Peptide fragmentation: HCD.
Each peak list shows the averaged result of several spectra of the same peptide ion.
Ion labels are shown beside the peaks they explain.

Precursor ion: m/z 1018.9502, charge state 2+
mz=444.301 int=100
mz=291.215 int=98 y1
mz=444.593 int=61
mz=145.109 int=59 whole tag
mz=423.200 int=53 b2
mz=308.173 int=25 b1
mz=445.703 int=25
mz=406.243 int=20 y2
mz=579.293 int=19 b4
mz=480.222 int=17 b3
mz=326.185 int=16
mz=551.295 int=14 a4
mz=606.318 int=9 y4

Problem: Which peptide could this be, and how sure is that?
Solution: (+144.10)-YN(+0.98)GVFQEC(+57.02)C(+57.02)QAEDK(+144.10)
Probability: 99%
Runners-up: -

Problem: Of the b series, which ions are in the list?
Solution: b1, b2, b3 and b4.

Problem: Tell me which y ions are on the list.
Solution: y1, y2 and y4.

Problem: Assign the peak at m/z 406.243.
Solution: Identity of m/z 406.243: y2 - the last 2 residues (DK), charge 1+.